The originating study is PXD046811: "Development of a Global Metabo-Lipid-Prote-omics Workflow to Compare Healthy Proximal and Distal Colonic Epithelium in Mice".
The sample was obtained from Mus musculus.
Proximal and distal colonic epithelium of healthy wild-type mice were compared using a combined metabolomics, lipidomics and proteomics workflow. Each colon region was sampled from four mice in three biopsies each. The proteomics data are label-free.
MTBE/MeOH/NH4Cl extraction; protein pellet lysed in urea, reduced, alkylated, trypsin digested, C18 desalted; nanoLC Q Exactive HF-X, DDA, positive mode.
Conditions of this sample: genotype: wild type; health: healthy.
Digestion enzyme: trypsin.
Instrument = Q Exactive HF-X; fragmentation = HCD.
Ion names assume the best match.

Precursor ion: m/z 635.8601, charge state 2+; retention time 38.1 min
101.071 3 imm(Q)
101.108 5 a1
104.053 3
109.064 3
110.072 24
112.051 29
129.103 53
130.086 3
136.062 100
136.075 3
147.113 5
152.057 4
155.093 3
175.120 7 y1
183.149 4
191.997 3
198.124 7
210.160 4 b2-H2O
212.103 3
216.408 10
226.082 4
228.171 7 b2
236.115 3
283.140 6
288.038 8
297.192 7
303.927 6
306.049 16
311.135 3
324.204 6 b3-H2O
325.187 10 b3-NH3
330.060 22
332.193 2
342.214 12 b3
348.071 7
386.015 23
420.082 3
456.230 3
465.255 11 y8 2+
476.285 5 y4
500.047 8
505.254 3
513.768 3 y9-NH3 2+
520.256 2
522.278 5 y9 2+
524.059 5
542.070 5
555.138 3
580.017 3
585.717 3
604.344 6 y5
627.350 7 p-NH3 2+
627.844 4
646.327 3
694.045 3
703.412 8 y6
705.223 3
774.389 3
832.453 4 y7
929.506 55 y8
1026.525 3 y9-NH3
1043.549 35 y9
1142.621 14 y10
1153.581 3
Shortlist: {"KVNPEVQSTLR": "confident"}
Precursor mass error: +1.2 ppm; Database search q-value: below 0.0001; Protein match: Caspase-14 (Casp14, O89094); Protein positions: 241-251; Taxon: Mus musculus; Neutral mass: 1269.706 Da